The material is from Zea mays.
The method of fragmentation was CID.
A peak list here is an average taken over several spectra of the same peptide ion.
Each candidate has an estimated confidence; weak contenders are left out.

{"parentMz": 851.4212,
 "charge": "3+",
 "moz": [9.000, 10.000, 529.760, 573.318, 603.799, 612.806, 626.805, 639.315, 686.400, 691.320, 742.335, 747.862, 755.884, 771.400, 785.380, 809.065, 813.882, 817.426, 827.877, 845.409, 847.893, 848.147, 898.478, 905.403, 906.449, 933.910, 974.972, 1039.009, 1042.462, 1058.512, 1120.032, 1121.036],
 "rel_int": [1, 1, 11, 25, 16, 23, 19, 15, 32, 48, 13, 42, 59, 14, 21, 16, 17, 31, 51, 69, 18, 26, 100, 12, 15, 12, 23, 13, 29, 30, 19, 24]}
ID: EALYQHYHPIEIC[Carbamidomethyl]PDIPLSEK
Est. probability: 0.99
Other possibilities: none in contention
Elemental formula: C116H174N28O35S; Theoretical neutral mass: 2551.2417 Da; Share of listed intensity explained: 68%; Order taken from the database: E1-L3, Y4-H6, P9-I10, P14-D15, P17-K21
Peak annotations: {"573.318": "y5", "686.400": "y6", "898.478": "y8", "1058.512": "y9", "529.760": "y9(2+)", "755.884": "y13(2+)", "1120.032": "y18(2+)", "742.335": "b6", "905.403": "b7", "1042.462": "b8", "626.805": "b10(2+)", "691.320": "b11(2+)", "747.862": "b12(2+)", "827.877": "b13(2+)", "933.910": "b15(2+)", "845.409": "precursor-H2O(3+)"}